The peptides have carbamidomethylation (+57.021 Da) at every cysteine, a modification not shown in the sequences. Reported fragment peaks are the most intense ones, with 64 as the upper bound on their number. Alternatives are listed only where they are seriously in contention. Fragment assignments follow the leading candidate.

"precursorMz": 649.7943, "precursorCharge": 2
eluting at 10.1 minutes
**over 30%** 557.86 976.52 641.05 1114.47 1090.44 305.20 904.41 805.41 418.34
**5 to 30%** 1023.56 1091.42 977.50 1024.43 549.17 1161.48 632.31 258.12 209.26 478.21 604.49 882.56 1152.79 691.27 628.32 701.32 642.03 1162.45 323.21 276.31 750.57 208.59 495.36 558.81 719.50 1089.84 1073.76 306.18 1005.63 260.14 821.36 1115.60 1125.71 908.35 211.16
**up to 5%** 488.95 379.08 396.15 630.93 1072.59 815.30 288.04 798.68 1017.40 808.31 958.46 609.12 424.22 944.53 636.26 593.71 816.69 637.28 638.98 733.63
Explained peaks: y2 = 276.31, y4 = 478.21, y5 = 549.17, y7 = 719.50, y9 = 976.52, y9²⁺ = 488.95, y10 = 1090.44, y11 = 1161.48, b2 = 209.26, b3 = 323.21, b7 = 750.57, b8 = 821.36, b9 = 908.35, b10 = 1023.56, y2-H2O = 258.12, y7-H2O = 701.32, y9-H2O = 958.46, y10-H2O = 1072.59, b3-H2O = 305.20, b10-H2O = 1005.63, parent-H2O²⁺ = 641.05, y9 M+1 = 977.50, b10 M+1 = 1024.43, y10 M+1 = 1091.42, y11 M+1 = 1162.45
Potential peptides:
* HANPCGIASDEK 99%
Modified residues: only the fixed ones | Calculated monoisotopic mass: 1297.5721 Da | Intensity explained: 49% | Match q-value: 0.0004 | From protein: Bifunctional purine biosynthesis protein PurH (purH, A0A5D0WJE7) | Location: 274-285 | Species: Acetobacterium wieringae | Precursor neutral mass: 1297.574 Da

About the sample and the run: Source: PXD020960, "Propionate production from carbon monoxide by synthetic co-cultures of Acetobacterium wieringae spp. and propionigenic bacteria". The study covers Acetobacterium wieringae and Anaerotignum neopropionicum DSM 3847. Experimental condition: strain: Acetobacterium wieringae strain JM + Anaerotignum neopropionicum DSM 3847; material: cell pellet; treatment: carbon monoxide with 20 mM acetate; medium: basal medium with 1 mM formate, 0.1 g/L yeast extract, 20 mM acetate, CO/N2/CO2 (50:30:20) headspace; time: day 4; extract: SDS lysate, in-gel trypsin digest; fraction: gel slice 2. The enzyme used for digestion was trypsin. Mass spectrometer: LTQ Orbitrap. Fragmentation method: CID. Fragments were measured at unit resolution, so match them within 0.5 m/z.